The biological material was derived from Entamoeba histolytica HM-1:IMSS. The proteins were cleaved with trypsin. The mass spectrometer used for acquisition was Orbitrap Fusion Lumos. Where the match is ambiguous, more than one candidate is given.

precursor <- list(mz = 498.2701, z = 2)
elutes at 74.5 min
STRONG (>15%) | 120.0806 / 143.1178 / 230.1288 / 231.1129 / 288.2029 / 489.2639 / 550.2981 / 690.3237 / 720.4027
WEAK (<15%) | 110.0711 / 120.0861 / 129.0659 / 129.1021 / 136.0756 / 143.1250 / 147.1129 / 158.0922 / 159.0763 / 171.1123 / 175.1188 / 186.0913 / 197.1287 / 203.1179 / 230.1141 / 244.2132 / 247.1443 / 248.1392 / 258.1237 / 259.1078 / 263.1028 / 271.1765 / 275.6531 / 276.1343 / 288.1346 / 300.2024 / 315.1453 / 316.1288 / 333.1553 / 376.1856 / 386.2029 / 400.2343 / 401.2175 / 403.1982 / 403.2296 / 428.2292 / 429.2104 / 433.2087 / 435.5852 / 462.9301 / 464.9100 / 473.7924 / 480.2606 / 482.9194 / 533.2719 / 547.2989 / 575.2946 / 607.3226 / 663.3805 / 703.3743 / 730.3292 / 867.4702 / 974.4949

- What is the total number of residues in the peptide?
  8 residues in total.

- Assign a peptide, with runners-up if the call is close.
  QFGIFDLR (prob. 0.99)

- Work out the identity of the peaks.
  120.0806 Imm-F, 143.1178 internal-GI-28, 158.0922 y1-17, 171.1123 internal-GI, 175.1188 y1, 248.1392 a2, 258.1237 b2-18, 259.1078 b2-17, 263.1028 internal-FD, 271.1765 y2-17, 275.6531 y4(2+), 276.1343 b2, 288.2029 y2, 315.1453 b3-18, 316.1288 b3-17, 333.1553 b3, 376.1856 internal-IFD, 386.2029 y3-17, 403.2296 y3, 428.2292 b4-18, 429.2104 b4-17, 433.2087 internal-GIFD, 489.2639 parent-18(2+), 533.2719 y4-17, 550.2981 y4, 575.2946 b5-18, 663.3805 y5, 690.3237 b6-18, 703.3743 y6-17, 720.4027 y6, 867.4702 y7

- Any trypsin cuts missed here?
  No missed sites.